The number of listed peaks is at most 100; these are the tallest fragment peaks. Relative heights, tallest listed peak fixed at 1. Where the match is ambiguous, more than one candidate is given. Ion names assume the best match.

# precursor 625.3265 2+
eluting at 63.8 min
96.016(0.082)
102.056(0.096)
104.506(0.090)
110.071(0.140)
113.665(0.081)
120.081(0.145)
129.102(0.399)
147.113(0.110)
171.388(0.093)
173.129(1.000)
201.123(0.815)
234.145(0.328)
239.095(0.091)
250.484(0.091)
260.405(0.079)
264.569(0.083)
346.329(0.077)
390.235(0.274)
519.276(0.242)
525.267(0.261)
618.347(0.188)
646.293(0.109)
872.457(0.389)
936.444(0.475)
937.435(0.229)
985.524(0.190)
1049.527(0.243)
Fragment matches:
- imm. E, 102.056
- y1-H2O+, 129.102
- y1+, 147.113
- a2+, 173.129
- b2+, 201.123
- y2+, 234.145
- y4+, 390.235
- y5+, 519.276
- y10++, 525.267
- y6+, 618.347
- y9+, 936.444
- y10-CH4SO+, 985.524
- y10+, 1049.527
Peptide candidates: {"SLLGNM[Oxidation]VEGVSK": "99%"}
Modified residues: oxidation on M6 | Elemental formula: C52H92N14O19S | Theoretical neutral mass: 1248.6384 Da | Matched intensity: 72% | Bonds covered: 7 of 11 | Source protein: Large ribosomal subunit protein uL6 (rplF, A0ABM5M3Q7) | Species: Bacillus atrophaeus | Neutral mass: 1248.638 Da | Residues whose order the peaks leave open: S1-L2, G4-M6, G9-V10

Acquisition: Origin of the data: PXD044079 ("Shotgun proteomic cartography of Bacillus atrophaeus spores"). Origin (species): Bacillus atrophaeus ATCC 9372. Spore proteins briefly migrated on SDS-PAGE, excised as a single band, trypsin digested, and analysed by LC-MS/MS on a Q Exactive HF. Proteolytic enzyme: trypsin. MS instrument: Q Exactive HF.